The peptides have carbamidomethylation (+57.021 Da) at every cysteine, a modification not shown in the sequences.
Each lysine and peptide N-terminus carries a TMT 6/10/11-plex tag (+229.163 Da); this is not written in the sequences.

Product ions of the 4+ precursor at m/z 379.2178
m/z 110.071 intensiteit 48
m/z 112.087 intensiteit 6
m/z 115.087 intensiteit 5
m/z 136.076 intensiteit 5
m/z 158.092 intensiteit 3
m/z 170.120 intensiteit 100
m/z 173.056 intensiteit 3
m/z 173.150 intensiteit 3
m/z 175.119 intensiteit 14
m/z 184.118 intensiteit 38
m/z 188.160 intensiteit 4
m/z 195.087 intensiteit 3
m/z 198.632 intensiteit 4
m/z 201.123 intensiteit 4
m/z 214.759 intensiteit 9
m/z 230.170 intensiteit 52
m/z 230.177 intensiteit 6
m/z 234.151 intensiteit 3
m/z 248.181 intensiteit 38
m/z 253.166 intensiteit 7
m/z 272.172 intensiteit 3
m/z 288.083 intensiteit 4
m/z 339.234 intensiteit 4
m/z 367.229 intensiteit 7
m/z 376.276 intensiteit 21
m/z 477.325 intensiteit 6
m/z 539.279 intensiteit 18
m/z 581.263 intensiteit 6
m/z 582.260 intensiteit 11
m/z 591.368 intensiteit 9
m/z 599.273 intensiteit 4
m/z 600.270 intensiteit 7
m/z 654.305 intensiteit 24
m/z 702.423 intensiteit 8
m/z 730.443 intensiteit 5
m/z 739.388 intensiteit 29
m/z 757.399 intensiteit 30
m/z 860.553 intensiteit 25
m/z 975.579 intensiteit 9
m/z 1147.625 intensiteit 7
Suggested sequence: HGDDLRNTK
ID confidence: very strong
Modifications: only the fixed ones
Elemental formula: C58[13C]8H110N18[15N]2O20
Error: +0.4 ppm
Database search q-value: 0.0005
Neutral mass: 1512.842 Da
Residues whose order the peaks leave open: G2-D3, L5-R6
Fragment annotation:
- 110.071: immonium H
- 112.087: immonium R-NH3
- 184.118: b1++
- 230.170: tag ion
- 288.083: internal GDD
- 339.234: a1
- 367.229: b1
- 376.276: y1
- 477.325: y2
- 539.279: b3
- 591.368: y3
- 654.305: b4
- 730.443: y4-NH3
- 860.553: y5
- 975.579: y6
- 1147.625: y8

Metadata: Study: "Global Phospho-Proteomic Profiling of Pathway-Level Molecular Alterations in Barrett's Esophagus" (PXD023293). Sample species: Homo sapiens. Cleaved with trypsin. The peptides were measured on Q Exactive HF-X. Charge deconvolution was applied to those fragments whose charge was readable.